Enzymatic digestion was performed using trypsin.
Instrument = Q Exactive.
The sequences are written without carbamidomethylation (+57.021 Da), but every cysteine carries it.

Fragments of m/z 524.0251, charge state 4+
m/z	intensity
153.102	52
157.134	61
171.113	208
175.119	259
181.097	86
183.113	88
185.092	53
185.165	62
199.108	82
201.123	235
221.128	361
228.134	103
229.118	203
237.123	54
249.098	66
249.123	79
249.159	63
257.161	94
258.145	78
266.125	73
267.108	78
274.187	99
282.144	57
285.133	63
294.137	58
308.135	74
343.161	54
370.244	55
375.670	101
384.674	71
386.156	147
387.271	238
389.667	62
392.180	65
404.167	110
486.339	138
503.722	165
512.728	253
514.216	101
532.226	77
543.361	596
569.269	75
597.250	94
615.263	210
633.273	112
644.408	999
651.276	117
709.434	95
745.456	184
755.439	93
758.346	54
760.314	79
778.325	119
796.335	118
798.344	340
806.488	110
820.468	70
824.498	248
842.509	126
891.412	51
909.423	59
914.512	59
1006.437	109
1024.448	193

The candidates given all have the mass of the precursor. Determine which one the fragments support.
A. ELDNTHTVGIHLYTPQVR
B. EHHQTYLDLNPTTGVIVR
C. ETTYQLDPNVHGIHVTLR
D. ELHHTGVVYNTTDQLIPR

Selected: B, EHHQTYLDLNPTTGVIVR. Matched fragment ions of the b and y series: 2 for A, 17 for B, 1 for C and 1 for D.

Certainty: very strong
Peak labels:
  171.113 PT-CO internal
  175.119 y1
  181.097 PT-H2O internal
  199.108 PT internal
  201.123 LD-CO internal
  228.134 LN internal
  229.118 LD internal
  249.098 b2-H2O
  257.161 y2-NH3
  258.145 TGV internal
  266.125 HQ internal
  267.108 b2
  274.187 y2
  308.135 b5-H2O 2+
  343.161 DLN internal
  370.244 y3-NH3
  386.156 b3-H2O
  387.271 y3
  389.667 b6-H2O 2+
  392.180 YLD internal
  404.167 b3
  486.339 y4
  503.722 b8-H2O 2+
  512.728 b8 2+
  514.216 b4-H2O
  532.226 b4
  543.361 y5
  569.269 b9 2+
  615.263 b5-H2O
  633.273 b5
  644.408 y6
  745.456 y7
  778.325 b6-H2O
  796.335 b6
  824.498 y8-H2O
  842.509 y8
  891.412 b7-H2O
  909.423 b7
  1006.437 b8-H2O
  1024.448 b8